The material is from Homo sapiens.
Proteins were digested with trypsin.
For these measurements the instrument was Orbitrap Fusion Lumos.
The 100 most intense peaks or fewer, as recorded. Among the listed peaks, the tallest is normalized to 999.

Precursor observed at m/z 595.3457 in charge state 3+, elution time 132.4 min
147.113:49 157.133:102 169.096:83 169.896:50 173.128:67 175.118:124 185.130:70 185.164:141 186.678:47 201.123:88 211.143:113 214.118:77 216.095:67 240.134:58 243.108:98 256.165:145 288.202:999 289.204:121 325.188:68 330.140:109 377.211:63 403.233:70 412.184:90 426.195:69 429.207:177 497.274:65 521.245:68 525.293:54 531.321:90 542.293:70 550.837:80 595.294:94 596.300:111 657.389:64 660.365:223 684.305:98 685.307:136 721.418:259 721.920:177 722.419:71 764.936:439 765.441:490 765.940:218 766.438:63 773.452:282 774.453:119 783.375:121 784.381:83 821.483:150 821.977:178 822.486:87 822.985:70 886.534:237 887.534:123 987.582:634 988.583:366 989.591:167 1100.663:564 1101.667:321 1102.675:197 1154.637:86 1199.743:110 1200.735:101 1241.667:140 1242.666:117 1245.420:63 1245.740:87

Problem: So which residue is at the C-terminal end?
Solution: The residue is arginine (R).

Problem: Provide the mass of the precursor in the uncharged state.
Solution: Using (m/z − 1.00728) × 3, the mass is 1783.015 Da.

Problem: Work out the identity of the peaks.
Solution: y1 175.118 | y2 288.202 | y3 403.233 | y4 531.321 | y5 660.365 | y6 773.452 | y7 886.534 | y8 987.582 | y9 1100.663 | y9²⁺ 550.837 | y10 1199.743 | y11²⁺ 657.389 | y13²⁺ 721.418 | y14²⁺ 764.936 | y15²⁺ 821.483 | b3 256.165 | b4-H2O 325.188 | internal AL-CO 157.133 | internal LS-CO 173.128 | internal AL 185.130 | internal LS 201.123 | internal NV 214.118 | internal SGA 216.095 | internal GAN 243.108 | internal SGAN 330.140 | y2 iso1 289.204 | y13²⁺ iso1 721.920 | y13²⁺ iso2 722.419 | y14²⁺ iso1 765.441 | y14²⁺ iso2 765.940 | y14²⁺ iso3 766.438 | y6 iso1 774.453 | y15²⁺ iso1 821.977 | y15²⁺ iso2 822.486 | y15²⁺ iso3 822.985 | y7 iso1 887.534 | y8 iso1 988.583 | y8 iso2 989.591 | y9 iso1 1101.667 | y9 iso2 1102.675

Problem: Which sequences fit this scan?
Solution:
1) AALSGANVLTLIEKDIR	almost certain

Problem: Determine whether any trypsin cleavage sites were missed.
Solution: 1 missed: after K14.